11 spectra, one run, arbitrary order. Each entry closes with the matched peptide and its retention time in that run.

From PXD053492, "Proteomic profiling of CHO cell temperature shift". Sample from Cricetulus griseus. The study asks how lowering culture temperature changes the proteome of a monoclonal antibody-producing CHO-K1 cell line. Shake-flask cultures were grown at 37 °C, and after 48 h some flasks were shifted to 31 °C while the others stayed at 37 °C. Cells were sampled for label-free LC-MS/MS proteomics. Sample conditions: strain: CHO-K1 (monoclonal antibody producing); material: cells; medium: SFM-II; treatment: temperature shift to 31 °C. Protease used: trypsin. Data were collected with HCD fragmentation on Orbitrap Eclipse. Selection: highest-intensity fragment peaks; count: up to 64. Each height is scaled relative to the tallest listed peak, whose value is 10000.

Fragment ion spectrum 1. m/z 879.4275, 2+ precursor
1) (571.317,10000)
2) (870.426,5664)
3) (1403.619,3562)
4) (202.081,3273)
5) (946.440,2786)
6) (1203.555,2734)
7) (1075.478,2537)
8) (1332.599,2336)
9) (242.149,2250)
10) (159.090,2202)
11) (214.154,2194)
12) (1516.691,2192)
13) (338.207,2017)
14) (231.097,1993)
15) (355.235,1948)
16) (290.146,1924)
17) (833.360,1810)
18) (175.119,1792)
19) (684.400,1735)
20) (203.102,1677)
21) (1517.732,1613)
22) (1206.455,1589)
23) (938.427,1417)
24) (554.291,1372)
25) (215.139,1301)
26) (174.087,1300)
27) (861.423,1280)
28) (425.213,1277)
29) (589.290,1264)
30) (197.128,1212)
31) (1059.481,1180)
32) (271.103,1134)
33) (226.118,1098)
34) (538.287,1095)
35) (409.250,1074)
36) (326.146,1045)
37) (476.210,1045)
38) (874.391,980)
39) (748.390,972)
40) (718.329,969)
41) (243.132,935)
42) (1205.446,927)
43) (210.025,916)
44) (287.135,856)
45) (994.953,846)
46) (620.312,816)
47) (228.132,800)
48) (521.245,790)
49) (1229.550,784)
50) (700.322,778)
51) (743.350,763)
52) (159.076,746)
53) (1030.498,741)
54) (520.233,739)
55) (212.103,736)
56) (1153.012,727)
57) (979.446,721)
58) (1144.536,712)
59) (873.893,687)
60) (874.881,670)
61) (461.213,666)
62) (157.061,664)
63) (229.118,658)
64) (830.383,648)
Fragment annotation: 175.12 [y1 +R]; 290.15 [y2 +D]; 476.21 [y4 +AD]; 589.29 [y5 +L]; 718.33 [y6 +E]; 833.36 [y7 +D]; 946.44 [y8 +L]; 1075.48 [y9 +E]; 1203.56 [y10 +Q]; 1332.60 [y11 +E]; 1403.62 [y12 +A]; 1516.69 [y13 +L]; 242.15 [b2 +QL]; 355.24 [b3 +L]; 700.32 [y6-18]; 338.21 [b3-17]; 409.25 [b4-17]; 538.29 [b5-17]; 214.15 [a2]; 870.43 [precursor-18(2+)]; 215.14 [int. EL-28]; 229.12 [int. LD]; 243.13 [int. EL]
Peptide call: QLLAEQELDELADDR
Est. probability: 99%
Alternatives: none in contention
Recorded at 101.6 min

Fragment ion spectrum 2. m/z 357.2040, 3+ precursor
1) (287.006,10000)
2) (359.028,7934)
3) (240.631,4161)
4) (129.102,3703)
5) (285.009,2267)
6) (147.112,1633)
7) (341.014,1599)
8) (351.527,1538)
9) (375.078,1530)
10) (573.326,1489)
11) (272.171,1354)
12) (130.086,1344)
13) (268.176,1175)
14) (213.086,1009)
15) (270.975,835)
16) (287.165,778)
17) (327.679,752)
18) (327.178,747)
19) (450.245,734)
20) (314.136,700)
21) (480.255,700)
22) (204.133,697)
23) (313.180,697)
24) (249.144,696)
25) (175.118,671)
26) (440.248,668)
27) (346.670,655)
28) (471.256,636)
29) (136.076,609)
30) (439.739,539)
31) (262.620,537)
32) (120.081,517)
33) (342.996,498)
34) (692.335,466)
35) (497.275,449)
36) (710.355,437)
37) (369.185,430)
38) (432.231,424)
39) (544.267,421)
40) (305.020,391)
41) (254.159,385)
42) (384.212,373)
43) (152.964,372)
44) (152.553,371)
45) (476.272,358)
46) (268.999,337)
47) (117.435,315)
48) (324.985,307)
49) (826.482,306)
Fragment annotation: 147.11 [y1 +K]; 476.27 [y4 +DTL]; 573.33 [y5 +P]; 287.17 [y5(2+)]; 471.26 [y8(2+) +RPD]; 497.28 [b4]; 249.14 [b4(2+)]; 129.10 [y1-18]; 130.09 [y1-17]; 268.18 [b2-17]; 480.26 [b4-17]; 240.63 [b4-17(2+)]; 692.34 [b6-17]; 346.67 [b6-17(2+)]; 351.53 [precursor-17(3+)]; 314.14 [int. PDT]; 369.19 [int. RPD]
Peptide call: KRPDPDTLK
Est. probability: 98%
Alternatives: none in contention
Recorded at 16.9 min

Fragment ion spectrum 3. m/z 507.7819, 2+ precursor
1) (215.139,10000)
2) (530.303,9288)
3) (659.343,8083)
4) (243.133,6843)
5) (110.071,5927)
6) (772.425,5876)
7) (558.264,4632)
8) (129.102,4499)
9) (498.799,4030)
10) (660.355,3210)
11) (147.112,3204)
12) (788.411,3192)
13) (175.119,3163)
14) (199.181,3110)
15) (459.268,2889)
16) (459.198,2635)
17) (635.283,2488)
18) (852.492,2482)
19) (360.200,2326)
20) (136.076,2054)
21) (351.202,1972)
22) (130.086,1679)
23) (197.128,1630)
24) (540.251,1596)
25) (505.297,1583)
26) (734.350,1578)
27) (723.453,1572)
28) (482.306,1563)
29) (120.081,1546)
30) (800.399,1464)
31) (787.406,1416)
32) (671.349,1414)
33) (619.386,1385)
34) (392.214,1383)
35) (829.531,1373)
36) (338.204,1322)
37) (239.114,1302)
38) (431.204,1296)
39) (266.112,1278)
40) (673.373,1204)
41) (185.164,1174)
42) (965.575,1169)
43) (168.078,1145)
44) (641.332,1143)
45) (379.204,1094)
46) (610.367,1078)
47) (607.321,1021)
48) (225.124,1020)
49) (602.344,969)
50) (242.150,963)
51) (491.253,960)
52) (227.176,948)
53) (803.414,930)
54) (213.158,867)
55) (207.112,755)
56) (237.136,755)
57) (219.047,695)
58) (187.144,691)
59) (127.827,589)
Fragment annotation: 175.12 [y1 +R]; 360.20 [y3 +NA]; 459.27 [y4 +V]; 530.30 [y5 +A]; 659.34 [y6 +E]; 772.43 [y7 +L]; 243.13 [b2 +EL]; 641.33 [y6-18]; 225.12 [b2-18]; 338.20 [b3-18]; 215.14 [a2]
Peptide call: ELLEAVNAR
Est. probability: 99%
Alternatives: none in contention
Looks chimeric with: HTGYVIELQHVVK (3+, m/z 508.28): 147.11 [y1]; 239.11 [b2]; 459.20 [b4]; 482.31 [y4]; 558.26 [b5]; 610.37 [y5]; 671.35 [b6]; 723.45 [y6]; 852.49 [y7]; 965.58 [y8]
Recorded at 56.7 min

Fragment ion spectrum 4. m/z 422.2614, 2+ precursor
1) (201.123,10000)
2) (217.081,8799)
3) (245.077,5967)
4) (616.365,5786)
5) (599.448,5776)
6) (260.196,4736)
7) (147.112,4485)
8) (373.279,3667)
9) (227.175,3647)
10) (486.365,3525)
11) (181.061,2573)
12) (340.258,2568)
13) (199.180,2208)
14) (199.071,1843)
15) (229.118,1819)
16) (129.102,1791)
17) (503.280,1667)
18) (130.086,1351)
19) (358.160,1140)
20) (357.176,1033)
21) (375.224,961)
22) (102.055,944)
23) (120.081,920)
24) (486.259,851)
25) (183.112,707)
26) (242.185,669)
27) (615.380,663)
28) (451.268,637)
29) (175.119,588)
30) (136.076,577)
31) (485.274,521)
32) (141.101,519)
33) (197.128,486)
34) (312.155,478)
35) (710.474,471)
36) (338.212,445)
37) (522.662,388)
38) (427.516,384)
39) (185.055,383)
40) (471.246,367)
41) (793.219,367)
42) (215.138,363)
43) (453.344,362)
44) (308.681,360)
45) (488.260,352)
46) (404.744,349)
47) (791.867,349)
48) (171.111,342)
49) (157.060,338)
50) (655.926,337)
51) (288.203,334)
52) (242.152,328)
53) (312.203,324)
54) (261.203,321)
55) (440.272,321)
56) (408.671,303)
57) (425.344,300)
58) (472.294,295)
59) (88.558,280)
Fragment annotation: 147.11 [y1 +K]; 260.20 [y2 +L]; 373.28 [y3 +L]; 486.37 [y4 +L]; 229.12 [b2 +DI]; 358.16 [b3 +E]; 471.25 [b4 +L]; 129.10 [y1-18]; 130.09 [y1-17]; 242.19 [y2-18]; 710.47 [y6-18]; 201.12 [a2]; 340.26 [int. LLL]; 102.06 [immonium E]
Peptide call: DIELLLK
Est. probability: 95%
Alternatives: none in contention
Recorded at 79.4 min

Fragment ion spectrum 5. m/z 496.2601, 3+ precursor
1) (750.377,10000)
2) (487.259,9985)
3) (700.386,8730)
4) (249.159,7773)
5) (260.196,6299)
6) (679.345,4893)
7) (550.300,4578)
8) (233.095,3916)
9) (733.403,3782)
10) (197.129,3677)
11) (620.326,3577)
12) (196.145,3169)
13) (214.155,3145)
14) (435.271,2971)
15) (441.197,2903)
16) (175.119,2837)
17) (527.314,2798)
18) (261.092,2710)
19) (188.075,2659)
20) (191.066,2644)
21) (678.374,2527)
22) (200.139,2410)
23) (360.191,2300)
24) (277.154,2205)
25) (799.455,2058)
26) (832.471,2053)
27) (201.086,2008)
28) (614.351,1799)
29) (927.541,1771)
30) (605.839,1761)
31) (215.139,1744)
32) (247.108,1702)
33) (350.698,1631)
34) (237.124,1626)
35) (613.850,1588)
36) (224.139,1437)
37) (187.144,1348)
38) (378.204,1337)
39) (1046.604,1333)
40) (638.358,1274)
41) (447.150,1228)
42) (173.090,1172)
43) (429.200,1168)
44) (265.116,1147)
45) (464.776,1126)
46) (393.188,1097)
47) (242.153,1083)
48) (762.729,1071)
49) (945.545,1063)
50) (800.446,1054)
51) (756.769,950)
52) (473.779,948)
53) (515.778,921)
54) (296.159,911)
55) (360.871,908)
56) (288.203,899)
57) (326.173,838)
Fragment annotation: 260.20 [y2 +IK]; 700.39 [y6]; 350.70 [y6(2+)]; 799.46 [y7 +V]; 927.54 [y8 +K]; 613.85 [y11(2+) +GEI]; 678.37 [y12(2+) +E]; 261.09 [b2 +ME]; 447.15 [b4 +GE]; 233.10 [a2]; 326.17 [int. VPE]; 429.20 [int. EGEI]; 441.20 [int. PEVD]; 614.35 [y11(2+) 13C]
Peptide call: MEGEIKVPEVDIK
Est. probability: 90%
Alternatives: none in contention
Looks chimeric with: YLYTLVITDKEK (3+, m/z 495.94): 277.15 [b2]; 620.33 [y5]; 733.40 [y6]; 832.47 [y7]; 1046.60 [y9]
Recorded at 72.7 min

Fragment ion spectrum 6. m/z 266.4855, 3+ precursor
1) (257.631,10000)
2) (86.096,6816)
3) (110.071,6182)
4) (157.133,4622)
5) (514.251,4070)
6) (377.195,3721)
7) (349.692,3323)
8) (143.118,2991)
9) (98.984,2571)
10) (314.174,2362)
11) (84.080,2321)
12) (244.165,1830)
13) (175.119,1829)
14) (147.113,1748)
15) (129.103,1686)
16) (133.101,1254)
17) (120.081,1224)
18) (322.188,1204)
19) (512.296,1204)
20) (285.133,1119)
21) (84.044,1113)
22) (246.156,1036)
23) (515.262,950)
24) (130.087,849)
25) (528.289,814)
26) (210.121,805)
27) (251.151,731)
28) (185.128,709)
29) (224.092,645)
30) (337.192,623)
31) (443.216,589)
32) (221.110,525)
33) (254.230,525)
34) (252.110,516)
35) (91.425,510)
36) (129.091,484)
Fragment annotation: 175.12 [y1 +R]; 246.16 [y2 +A]; 377.20 [y3 +M]; 514.25 [y4 +H]; 257.63 [y4(2+)]; 314.17 [y5(2+) +L]; 349.69 [y6(2+) +A]; 143.12 [a2]; 157.13 [int. AL-28]; 185.13 [int. AL]; 251.15 [int. LH]; 322.19 [int. ALH]; 86.10 [immonium L/I]; 110.07 [immonium H]
Peptide call: VALHMAR
Est. probability: 99%
Alternatives: none in contention
Recorded at 27.1 min

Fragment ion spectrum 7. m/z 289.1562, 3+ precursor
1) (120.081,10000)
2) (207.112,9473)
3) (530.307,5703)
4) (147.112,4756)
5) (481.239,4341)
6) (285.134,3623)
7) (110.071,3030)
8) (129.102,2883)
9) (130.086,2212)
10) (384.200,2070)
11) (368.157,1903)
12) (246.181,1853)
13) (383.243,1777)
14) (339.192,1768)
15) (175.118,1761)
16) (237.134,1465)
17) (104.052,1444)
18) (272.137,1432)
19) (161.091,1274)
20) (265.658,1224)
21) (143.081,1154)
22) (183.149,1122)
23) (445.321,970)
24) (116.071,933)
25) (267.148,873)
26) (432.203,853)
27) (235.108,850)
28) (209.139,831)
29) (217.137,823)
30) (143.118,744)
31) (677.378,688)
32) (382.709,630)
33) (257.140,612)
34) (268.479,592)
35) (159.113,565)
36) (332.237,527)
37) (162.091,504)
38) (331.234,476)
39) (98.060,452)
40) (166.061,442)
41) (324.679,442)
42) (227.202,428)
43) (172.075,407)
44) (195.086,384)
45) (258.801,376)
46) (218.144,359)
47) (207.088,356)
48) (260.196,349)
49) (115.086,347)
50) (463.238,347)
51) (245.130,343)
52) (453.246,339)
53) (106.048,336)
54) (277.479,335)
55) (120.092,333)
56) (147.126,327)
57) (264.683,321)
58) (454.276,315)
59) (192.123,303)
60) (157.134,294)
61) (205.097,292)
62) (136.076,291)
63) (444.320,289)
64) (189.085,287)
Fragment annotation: 147.11 [y1 +K]; 246.18 [y2 +V]; 383.24 [y3 +H]; 192.12 [y3(2+)]; 530.31 [y4 +F]; 265.66 [y4(2+)]; 677.38 [y5 +F]; 339.19 [y5(2+)]; 382.71 [y6(2+) +S]; 189.09 [b2 +TS]; 129.10 [y1-18]; 130.09 [y1-17]; 161.09 [a2]; 207.11 [int. SF-28]; 209.14 [int. HV-28]; 235.11 [int. SF]; 237.13 [int. HV]; 257.14 [int. FH-28]; 285.13 [int. FH]; 384.20 [int. FHV]; 432.20 [int. FFH]; 110.07 [immonium H]; 120.08 [immonium F]
Peptide call: TSFFHVK
Est. probability: 99%
Alternatives: none in contention
Recorded at 41.9 min

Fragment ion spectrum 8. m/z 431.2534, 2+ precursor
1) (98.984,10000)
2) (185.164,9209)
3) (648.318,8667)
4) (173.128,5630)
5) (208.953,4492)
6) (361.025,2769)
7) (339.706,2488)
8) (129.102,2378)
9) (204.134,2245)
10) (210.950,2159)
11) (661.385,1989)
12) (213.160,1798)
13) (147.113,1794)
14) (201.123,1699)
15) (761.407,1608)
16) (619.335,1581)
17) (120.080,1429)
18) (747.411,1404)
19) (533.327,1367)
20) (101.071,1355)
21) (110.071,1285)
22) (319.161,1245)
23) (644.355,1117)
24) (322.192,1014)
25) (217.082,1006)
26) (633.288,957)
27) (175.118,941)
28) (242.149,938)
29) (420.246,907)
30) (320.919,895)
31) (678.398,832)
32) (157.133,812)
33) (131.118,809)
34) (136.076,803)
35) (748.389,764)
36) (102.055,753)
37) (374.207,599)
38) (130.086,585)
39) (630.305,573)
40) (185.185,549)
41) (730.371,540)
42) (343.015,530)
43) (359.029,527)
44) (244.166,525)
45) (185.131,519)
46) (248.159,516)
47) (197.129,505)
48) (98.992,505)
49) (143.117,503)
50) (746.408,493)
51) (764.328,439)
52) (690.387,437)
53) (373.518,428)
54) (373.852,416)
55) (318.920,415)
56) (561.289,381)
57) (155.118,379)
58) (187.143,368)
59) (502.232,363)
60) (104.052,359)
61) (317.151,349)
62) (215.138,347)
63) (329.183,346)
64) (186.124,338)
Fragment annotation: 147.11 [y1 +K]; 248.16 [y2 +T]; 420.25 [y4 +TA]; 533.33 [y5 +L]; 661.39 [y6 +Q]; 201.12 [b2 +SL]; 329.18 [b3 +Q]; 129.10 [y1-18]; 130.09 [y1-17]; 644.36 [y6-17]; 322.19 [y6-18(2+)]; 173.13 [a2]; 101.07 [immonium Q]
Peptide call: SLQLTATK
Est. probability: 98%
Alternatives: none in contention
Recorded at 39.1 min

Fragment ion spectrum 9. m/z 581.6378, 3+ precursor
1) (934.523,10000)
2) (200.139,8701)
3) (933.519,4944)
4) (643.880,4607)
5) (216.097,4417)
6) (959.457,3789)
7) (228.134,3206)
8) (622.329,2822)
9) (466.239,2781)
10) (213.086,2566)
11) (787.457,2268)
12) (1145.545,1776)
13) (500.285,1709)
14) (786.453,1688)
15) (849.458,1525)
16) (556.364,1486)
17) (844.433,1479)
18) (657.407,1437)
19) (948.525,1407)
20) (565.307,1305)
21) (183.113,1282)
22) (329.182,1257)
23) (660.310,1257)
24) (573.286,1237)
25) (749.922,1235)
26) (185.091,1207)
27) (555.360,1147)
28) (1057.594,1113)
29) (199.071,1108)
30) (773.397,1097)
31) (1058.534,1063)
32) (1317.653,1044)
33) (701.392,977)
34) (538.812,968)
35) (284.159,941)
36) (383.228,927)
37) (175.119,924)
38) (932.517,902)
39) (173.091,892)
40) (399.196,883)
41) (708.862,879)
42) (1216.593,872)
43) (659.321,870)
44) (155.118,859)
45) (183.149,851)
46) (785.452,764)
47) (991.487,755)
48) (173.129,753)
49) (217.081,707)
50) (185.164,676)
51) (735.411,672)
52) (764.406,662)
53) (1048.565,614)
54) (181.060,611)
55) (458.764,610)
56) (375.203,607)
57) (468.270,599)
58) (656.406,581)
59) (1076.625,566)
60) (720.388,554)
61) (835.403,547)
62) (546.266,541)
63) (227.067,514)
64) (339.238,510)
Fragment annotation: 175.12 [y1 +R]; 466.24 [y4 +GAY]; 565.31 [y5 +V]; 622.33 [y6 +G]; 735.41 [y7 +L]; 849.46 [y8 +N]; 948.53 [y9 +V]; 1076.63 [y10 +K]; 538.81 [y10(2+)]; 643.88 [y12(2+) +PL]; 701.39 [y13(2+) +D]; 749.92 [y14(2+) +P]; 500.29 [y14(3+)]; 227.07 [b2-18]; 1317.65 [b13-17]; 217.08 [a2]; 339.24 [int. PLK]
Peptide call: EDPDPLKVNLGVGAYR
Est. probability: 99%
Alternatives: none in contention
Looks chimeric with: NIFETPIVAR (2+, m/z 580.33): 228.13 [b2]; 375.20 [b3]; 555.36 [y5]; 656.41 [y6]; 785.45 [y7]; 932.52 [y8]
Recorded at 82.9 min

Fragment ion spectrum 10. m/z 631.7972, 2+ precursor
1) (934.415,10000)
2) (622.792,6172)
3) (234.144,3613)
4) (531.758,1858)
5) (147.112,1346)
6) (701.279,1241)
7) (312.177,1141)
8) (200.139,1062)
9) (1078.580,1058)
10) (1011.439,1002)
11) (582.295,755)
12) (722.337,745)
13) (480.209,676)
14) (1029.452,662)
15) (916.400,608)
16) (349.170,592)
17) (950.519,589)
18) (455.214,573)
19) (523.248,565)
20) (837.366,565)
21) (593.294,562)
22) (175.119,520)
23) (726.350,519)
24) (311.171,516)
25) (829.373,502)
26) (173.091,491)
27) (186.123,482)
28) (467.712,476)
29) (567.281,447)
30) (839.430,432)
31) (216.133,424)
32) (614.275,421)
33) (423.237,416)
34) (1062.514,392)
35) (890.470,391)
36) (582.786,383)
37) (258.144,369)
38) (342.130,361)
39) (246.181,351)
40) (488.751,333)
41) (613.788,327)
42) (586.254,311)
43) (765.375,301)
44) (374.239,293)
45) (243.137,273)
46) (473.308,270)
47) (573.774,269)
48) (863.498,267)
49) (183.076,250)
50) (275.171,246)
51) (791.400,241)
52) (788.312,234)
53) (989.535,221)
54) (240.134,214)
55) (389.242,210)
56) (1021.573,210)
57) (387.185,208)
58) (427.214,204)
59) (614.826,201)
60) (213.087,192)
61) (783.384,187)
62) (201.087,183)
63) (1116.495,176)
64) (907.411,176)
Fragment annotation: 147.11 [y1 +K]; 234.14 [y2 +S]; 349.17 [y3 +D]; 480.21 [y4 +M]; 593.29 [y5 +L]; 722.34 [y6 +E]; 837.37 [y7 +D]; 934.42 [y8 +P]; 467.71 [y8(2+)]; 1062.51 [y9 +K]; 531.76 [y9(2+)]; 567.28 [y10(2+) +A]; 201.09 [b2 +EA]; 783.38 [b7]; 1029.45 [b9 +MD]; 1116.50 [b10 +S]; 216.13 [y2-18]; 916.40 [y8-18]; 183.08 [b2-18]; 311.17 [b3-18]; 523.25 [b5-18]; 765.38 [b7-18]; 1011.44 [b9-18]; 173.09 [a2]; 622.79 [precursor-18(2+)]; 200.14 [int. AK]; 213.09 [int. PD]; 342.13 [int. PDE]; 455.21 [int. PDEL]; 586.25 [int. PDELM]; 701.28 [int. PDELMD]
Peptide call: EAKPDELMDSK
Est. probability: 99%
Alternatives: none in contention
Looks chimeric with: GKGASGSFVVVQK (2+, m/z 632.35): 186.12 [b2]; 275.17 [y2]; 374.24 [y3]; 473.31 [y4]; 791.40 [b9]; 863.50 [y8]; 890.47 [b10]; 989.54 [b11]; 1078.58 [y11]
Recorded at 35.2 min

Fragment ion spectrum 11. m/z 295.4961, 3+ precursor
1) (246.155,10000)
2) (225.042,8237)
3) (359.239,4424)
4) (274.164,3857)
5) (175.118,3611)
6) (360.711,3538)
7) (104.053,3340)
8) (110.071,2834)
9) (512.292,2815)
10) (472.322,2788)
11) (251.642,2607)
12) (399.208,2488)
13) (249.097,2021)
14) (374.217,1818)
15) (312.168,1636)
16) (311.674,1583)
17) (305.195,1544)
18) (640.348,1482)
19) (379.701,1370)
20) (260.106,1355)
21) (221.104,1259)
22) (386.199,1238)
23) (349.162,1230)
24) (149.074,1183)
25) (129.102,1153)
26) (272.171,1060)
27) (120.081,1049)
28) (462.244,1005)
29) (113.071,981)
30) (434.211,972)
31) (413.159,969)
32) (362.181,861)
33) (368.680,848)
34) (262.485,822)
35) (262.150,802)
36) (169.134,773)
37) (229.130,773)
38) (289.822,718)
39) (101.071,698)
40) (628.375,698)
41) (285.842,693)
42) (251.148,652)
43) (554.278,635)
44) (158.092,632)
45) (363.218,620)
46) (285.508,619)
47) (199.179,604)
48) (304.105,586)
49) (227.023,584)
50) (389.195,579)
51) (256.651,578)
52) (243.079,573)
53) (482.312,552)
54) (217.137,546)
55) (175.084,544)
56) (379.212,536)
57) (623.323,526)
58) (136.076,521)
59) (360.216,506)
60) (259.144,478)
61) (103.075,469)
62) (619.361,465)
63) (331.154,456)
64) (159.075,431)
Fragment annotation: 175.12 [y1 +R]; 262.15 [y2 +S]; 399.21 [y3 +H]; 512.29 [y4 +I]; 256.65 [y4(2+)]; 640.35 [y5 +Q]; 386.20 [y6(2+) +M]; 623.32 [b5]; 312.17 [b5(2+)]; 158.09 [y1-17]; 311.67 [y5-18(2+)]; 217.14 [a2]; 289.82 [precursor-17(3+)]; 101.07 [immonium Q]; 104.05 [immonium M]; 110.07 [immonium H]
Peptide call: IMQIHSR
Est. probability: 98%
Alternatives: none in contention
Recorded at 22.5 min